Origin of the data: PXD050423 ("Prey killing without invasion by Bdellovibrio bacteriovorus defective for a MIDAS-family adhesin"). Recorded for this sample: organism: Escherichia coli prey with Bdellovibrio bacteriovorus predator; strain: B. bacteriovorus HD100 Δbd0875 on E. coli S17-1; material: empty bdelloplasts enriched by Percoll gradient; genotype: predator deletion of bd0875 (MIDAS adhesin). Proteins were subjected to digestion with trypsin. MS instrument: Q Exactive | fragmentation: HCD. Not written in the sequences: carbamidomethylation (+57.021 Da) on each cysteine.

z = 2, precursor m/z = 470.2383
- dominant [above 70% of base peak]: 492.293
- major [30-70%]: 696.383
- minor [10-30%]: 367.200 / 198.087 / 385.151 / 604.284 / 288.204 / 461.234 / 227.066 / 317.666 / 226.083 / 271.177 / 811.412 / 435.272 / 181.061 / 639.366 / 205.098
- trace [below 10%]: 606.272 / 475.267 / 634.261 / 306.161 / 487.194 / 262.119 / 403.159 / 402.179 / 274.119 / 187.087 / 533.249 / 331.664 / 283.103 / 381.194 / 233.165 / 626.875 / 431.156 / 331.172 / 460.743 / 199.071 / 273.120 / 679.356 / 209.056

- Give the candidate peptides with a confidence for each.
  QDGFGFLR (0.99)

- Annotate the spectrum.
  492.29 -> y4; 696.38 -> y6; 288.20 -> y2; 461.23 -> parent-H2O++; 227.07 -> b2-NH3; 226.08 -> b2-H2O; 271.18 -> y2-NH3; 811.41 -> y7; 435.27 -> y3; 639.37 -> y5; 205.10 -> internal-GF; 475.27 -> y4-NH3; 634.26 -> b6-H2O; 487.19 -> b5-H2O; 262.12 -> internal-GFG; 283.10 -> b3-H2O; 431.16 -> b4-NH3; 273.12 -> a3; 679.36 -> y6-NH3

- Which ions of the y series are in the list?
  y2, y3, y4, y5, y6 and y7.

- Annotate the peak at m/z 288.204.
  At m/z 288.204 the ion is y2, which denotes the last 2 residues (LR), charge 1+.